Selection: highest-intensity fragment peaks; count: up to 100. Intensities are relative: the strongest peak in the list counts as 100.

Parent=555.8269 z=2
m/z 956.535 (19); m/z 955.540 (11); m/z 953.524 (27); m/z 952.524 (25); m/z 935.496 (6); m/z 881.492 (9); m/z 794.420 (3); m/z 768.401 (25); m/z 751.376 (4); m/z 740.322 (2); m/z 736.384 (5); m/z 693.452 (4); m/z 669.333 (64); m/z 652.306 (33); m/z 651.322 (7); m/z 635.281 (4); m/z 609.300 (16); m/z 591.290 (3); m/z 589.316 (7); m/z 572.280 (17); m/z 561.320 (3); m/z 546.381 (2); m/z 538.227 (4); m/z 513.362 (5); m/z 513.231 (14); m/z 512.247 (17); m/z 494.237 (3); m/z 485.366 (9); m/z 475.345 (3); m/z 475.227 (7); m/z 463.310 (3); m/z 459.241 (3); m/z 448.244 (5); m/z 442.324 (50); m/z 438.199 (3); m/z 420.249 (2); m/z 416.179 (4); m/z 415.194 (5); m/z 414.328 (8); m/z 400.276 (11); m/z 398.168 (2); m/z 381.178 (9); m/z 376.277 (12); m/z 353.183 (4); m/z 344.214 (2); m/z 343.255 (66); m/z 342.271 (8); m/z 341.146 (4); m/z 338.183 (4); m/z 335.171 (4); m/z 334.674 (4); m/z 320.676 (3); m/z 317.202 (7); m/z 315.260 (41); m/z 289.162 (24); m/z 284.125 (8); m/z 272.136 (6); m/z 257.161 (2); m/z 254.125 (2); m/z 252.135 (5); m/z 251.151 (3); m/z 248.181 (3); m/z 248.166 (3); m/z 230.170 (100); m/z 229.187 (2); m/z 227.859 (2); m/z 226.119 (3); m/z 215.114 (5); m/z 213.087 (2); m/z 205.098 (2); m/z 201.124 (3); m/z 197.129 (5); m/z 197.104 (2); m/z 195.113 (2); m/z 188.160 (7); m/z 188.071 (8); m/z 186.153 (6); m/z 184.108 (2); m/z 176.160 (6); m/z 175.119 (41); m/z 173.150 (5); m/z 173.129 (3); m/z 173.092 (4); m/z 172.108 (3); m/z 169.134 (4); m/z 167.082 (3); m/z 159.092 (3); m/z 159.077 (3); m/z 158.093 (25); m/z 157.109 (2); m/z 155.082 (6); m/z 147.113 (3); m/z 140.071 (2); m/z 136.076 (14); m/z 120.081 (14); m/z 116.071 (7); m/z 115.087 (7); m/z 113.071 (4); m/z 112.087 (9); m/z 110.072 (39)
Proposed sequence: (tmt)-IVPPGEGGR - 0.99
Modifications: a TMT 6/10/11-plex tag on the N-terminus
Chemical formula: C46[13C]4H84N13[15N]O14
Monoisotopic mass: 1109.6396 Da
Error: -0.3 ppm
Intensity explained: 57%
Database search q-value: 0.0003
Order taken from the database: none
Fragment assignments:
112.087: immonium R-NH3
155.082: int PG
157.109: y1-H2O
158.093: y1-NH3
169.134: int VP-CO
175.119: y1
195.113: int PP
197.129: int VP
215.114: y2-NH3
230.170: tag ion
252.135: int PPG
272.136: y3-NH3
284.125: int PGE
289.162: y3
315.260: a1
335.171: y7²⁺
341.146: int PGEG
343.255: b1
381.178: int PPGE
398.168: int PGEGG
414.328: a2
438.199: int PPGEG
442.324: b2
475.227: y5
572.280: y6
651.322: y7-H2O
652.306: y7-NH3
669.333: y7
693.452: b5
751.376: y8-NH3
768.401: y8

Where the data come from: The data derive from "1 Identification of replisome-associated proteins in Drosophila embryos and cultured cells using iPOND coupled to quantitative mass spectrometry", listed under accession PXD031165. Sampled organism(s): Drosophila melanogaster. Protease used: trypsin. Precursor fragmentation: HCD.